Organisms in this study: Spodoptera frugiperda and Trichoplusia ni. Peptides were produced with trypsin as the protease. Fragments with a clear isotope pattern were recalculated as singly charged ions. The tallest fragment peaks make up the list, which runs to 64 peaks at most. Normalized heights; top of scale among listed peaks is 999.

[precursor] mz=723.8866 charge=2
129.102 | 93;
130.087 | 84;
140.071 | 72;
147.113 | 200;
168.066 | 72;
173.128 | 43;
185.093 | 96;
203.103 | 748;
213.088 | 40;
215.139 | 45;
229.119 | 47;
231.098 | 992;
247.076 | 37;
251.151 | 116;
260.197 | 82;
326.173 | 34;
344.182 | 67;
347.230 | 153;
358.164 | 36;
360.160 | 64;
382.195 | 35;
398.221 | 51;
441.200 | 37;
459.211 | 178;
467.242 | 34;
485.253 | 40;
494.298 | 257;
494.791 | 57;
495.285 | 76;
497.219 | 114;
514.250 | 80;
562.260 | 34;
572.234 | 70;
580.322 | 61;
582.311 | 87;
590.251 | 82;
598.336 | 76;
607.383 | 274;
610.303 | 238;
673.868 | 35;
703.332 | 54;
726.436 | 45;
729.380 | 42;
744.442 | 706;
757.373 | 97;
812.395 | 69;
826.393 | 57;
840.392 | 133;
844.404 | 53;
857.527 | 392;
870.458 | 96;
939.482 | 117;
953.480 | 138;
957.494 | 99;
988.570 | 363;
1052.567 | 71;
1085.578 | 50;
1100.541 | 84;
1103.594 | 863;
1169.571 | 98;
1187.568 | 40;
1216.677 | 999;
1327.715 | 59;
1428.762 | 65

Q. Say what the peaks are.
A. y10+ at 1216.677, b2+ at 231.098, y9+ at 1103.594, a2+ at 203.103, y6+ at 744.442, y7+ at 857.527, y8+ at 988.570, y5+ at 607.383, y4+ at 494.298, y1+ at 147.113, b4+ at 459.211, y3+ at 347.230, b8+ at 953.480, b7+ at 840.392, internal-IH at 251.151, internal-DMIH at 497.219, b10-H2O+ at 1169.571, y1-H2O+ at 129.102, b9+ at 1100.541, y1-NH3+ at 130.087, y2+ at 260.197, b5+ at 590.251, b5-H2O+ at 572.234, a7+ at 812.395, b3+ at 344.182, internal-LDM at 360.160, y11-H2O+ at 1327.715, y8++ at 494.791, b6+ at 703.332, internal-HLF at 398.221, y9-H2O+ at 1085.578, internal-LD at 229.119, y6-H2O+ at 726.436, b2-H2O+ at 213.088, b10+ at 1187.568, internal-HLFS at 485.253, b4-H2O+ at 441.200, internal-DM at 247.076, internal-ELD at 358.164, internal-MIH at 382.195, b3-H2O+ at 326.173

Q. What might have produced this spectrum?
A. TELDMIHLFSLK, confident

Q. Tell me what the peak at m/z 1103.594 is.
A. m/z 1103.594 corresponds to y9+, i.e. the last 9 residues (DMIHLFSLK), charge 1+.

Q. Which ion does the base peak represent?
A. m/z 1216.677, ion y10+, the last 10 residues (LDMIHLFSLK), charge 1+.

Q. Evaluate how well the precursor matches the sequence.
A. The calculated m/z equals 723.8867; accordingly, the error equals -0.1 ppm.

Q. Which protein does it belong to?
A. Mitochondrial import receptor subunit TOM70 (LOC113497203, A0A7E5VVS0, Trichoplusia ni), residues 516 to 527.